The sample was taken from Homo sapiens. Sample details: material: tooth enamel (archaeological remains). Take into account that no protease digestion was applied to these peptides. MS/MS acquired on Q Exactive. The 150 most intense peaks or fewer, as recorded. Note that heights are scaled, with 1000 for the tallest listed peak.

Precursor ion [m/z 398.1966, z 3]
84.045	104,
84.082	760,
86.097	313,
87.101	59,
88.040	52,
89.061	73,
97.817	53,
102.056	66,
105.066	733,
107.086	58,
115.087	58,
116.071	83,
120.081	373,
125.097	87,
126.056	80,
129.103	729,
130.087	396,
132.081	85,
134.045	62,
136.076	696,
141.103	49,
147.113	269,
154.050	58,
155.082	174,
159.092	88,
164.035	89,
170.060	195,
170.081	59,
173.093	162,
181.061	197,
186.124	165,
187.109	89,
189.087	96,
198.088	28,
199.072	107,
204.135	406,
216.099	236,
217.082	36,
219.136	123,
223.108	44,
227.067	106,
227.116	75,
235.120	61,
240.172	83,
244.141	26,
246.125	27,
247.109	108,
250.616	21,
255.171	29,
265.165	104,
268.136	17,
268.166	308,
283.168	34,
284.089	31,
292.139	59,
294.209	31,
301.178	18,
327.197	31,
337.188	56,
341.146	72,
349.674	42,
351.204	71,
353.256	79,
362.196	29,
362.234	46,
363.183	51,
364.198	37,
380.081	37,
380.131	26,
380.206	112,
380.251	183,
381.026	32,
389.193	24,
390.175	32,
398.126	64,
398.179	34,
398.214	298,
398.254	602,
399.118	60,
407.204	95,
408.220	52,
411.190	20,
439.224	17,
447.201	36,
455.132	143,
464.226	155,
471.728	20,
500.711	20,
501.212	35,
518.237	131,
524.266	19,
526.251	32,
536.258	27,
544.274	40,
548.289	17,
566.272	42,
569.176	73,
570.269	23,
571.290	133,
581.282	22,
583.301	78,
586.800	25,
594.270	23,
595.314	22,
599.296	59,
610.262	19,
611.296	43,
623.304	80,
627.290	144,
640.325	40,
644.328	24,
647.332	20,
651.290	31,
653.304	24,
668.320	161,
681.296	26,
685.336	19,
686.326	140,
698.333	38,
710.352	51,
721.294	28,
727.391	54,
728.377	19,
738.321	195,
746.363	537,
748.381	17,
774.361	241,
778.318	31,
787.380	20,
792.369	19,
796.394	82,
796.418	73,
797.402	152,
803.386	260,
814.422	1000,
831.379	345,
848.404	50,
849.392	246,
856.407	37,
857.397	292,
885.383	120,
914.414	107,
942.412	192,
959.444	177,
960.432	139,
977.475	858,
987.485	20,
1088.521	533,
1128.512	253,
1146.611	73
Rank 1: SQYSRYGFGK
P(correct): 99%
Lower-ranked matches: n/a
Modifications: none | Molecular formula: C54H77N15O16 | Theoretical neutral mass: 1191.5673 Da | Precursor error: +0.6 ppm | Protein match: Ameloblastin (AMBN, Q9NP70) | Precursor neutral mass: 1191.568 Da | Residues whose order the peaks leave open: S1-Q2, Y6-G7
Peak identities:
immonium Q-NH3	84.05
immonium K-NH3	84.08
immonium F	120.08
y1-H2O	129.10
y1-NH3	130.09
immonium Y	136.08
y1	147.11
y2-H2O	186.12
y2-NH3	187.11
b2-H2O	198.09
b2-NH3	199.07
y2	204.14
b2	216.10
y3	351.20
y6 2+	364.20
internal-YSR-H2O	389.19
internal-YSR	407.20
internal-SRYG	464.23
internal-RYGF	524.27
y9-H2O 2+	544.27
internal-YSRY	570.27
y5	571.29
y6	727.39
y7-H2O	796.42
y7-NH3	797.40
y7	814.42
y9-NH3	1088.52